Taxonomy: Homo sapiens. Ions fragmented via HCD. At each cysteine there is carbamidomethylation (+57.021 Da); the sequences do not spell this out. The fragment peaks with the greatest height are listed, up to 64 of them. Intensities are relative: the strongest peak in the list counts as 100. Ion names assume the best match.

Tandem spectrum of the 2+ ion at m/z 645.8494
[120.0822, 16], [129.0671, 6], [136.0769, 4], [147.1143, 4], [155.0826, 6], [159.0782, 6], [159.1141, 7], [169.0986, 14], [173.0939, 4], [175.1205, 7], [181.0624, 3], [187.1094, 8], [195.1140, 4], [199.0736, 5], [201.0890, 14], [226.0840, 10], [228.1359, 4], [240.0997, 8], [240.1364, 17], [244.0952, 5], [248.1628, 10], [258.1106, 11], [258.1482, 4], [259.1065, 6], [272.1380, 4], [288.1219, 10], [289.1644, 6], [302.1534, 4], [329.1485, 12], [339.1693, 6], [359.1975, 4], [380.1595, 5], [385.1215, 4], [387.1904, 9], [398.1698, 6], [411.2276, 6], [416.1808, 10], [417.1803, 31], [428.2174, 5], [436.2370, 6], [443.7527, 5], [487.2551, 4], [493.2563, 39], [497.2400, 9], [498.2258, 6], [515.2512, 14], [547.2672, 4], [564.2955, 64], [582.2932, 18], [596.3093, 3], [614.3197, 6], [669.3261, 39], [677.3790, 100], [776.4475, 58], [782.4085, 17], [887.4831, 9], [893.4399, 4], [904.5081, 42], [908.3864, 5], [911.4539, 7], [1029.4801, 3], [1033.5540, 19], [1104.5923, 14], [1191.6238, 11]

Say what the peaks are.
* 175.1205 = y1
* 289.1644 = y2
* 436.2370 = y3
* 493.2563 = y4
* 564.2955 = y5
* 677.3790 = y6
* 776.4475 = y7
* 904.5081 = y8
* 1033.5540 = y9
* 1104.5923 = y10
* 1191.6238 = y11
* 596.3093 = y11^2
* 187.1094 = b2
* 258.1482 = b3
* 387.1904 = b4
* 515.2512 = b5
* 614.3197 = b6
* 272.1380 = y2-NH3
* 547.2672 = y5-NH3
* 887.4831 = y8-NH3
* 169.0986 = b2-H2O
* 240.1364 = b3-H2O
* 497.2400 = b5-H2O
* 498.2258 = b5-NH3
* 159.1141 = a2
* 359.1975 = a4
* 487.2551 = a5
* 129.0671 = internal AG
* 159.0782 = internal SA
* 173.0939 = internal AE-CO
* 201.0890 = internal AE
* 228.1359 = internal QV
* 240.0997 = internal EQ-H2O
* 258.1106 = internal EQ
* 288.1219 = internal SAE
* 329.1485 = internal AEQ
* 416.1808 = internal SAEQ
* 428.2174 = internal AEQV
* 120.0822 = imm. F

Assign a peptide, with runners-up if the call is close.
VSAEQVIAGFNR
Conf.: 99%
Probable co-eluting peptide: ENPGFDFSGAEISGNYTK/3 at m/z 644.96, with y1 147.1143, b2 244.0952, y2 248.1628, b4 398.1698, y3 411.2276, y5 582.2932, y6 669.3261, y7 782.4085, y8 911.4539